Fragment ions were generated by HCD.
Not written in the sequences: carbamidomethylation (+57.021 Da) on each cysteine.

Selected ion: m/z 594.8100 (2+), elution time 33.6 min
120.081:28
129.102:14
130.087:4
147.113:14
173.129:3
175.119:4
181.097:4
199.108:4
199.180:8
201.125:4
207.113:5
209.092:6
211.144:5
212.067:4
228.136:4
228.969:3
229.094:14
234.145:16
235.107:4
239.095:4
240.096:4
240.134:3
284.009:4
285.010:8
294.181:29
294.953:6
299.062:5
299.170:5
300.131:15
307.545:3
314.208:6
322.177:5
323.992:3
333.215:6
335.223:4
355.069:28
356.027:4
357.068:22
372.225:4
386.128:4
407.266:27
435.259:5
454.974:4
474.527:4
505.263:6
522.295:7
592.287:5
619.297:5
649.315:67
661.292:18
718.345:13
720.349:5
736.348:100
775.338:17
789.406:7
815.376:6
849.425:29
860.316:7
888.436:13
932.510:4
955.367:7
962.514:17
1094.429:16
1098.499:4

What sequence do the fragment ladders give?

Precursor record: m/z 594.8100 | charge 2+ | neutral mass 1187.605 Da.

In the y series, reading runs from the C-terminus and begins at water plus a proton (19.018):
y1 147.113: +128.095 = K
y2 234.145: +87.032 = S
y3 333.215: +99.070 = V
y5 505.263: +172.048 = a gap that may be D + G (this step gives no order)
y6 592.287: +87.024 = S
y7 649.315: +57.028 = G
y8 736.348: +87.033 = S
y9 849.425: +113.077 = L/I
y10 962.514: +113.089 = L/I
End of the y ladder to MH+: 226.10 = a gap that may be E + P (this step gives no order)

So far the sequence reads <226.10>LLSGS<172.048>VSK, with masses in place of the unread parts. Each L may be isoleucine.

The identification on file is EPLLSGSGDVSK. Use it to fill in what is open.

226.10 Da is EP, whose residues add up to 226.095.
172.048 Da is GD, whose residues add up to 172.048.
Calculated mass 1187.603 Da; observed 1187.605 Da.

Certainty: 0.99
Fragment annotation:
ion	m/z
y1 +K	147.113
y2 +S	234.145
y3 +V	333.215
y5 +GD	505.263
y6 +S	592.287
y7 +G	649.315
y8 +S	736.348
y9 +L	849.425
y10 +L	962.514
y1-H2O	129.102
y1-NH3	130.087
b2-H2O	209.092
b3-H2O	322.177
b4-H2O	435.259
b5-H2O	522.295
a2	199.108
internal-LS-CO	173.129
internal-LS	201.125
internal-PL	211.144
internal-LLS	314.208